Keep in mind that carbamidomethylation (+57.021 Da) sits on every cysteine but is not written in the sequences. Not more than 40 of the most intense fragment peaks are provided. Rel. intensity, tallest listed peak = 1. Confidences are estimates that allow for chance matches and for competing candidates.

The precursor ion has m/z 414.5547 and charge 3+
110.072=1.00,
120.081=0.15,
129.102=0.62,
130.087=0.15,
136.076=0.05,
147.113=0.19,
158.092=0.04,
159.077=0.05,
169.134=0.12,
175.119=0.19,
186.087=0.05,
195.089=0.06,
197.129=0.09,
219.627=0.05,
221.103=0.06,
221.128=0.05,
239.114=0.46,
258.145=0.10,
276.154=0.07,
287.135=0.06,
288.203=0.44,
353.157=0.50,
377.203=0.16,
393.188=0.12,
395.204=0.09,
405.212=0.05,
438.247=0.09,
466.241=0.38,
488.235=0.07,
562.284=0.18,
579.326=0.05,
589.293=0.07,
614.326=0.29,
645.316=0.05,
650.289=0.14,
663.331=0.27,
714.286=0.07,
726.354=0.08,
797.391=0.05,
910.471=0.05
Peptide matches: {"THNLLTGQTEK": "99%"}
PTMs: none | Chemical formula: C52H88N16O19 | Calculated monoisotopic mass: 1240.6412 Da | Precursor mass error: +0.9 ppm | Observed mass: 1240.642 Da | Stretches of unproven order: T1-H2, G7-Q8
Peak identities: 110.072 imm H; 129.102 y1-H2O; 353.157 b3; 239.114 b2; 466.241 b4; 663.331 y6; 147.113 y1; 562.284 y5; 377.203 y3; 130.087 y1-NH3; 258.145 y2-H2O; 438.247 a4; 488.235 y4-NH3; 276.154 y2; 221.103 b2-H2O; 287.135 int(TGQ); 645.316 y6-H2O; 186.087 int(GQ); 159.077 int(TG); 579.326 b5; 158.092 int(GQ-CO)

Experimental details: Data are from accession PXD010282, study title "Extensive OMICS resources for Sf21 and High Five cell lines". The study's record names Spodoptera frugiperda and Trichoplusia ni. Conditions of this sample: strain: Sf21; material: cells; extract: tryptic peptides, high pH reversed-phase prefractionated; method: MaxQuant Andromeda peak list, HCD FTMS. Enzymatic digestion was performed using trypsin. Peaks come from MaxQuant's processed lists, in which most multiply charged fragments are given as 1+.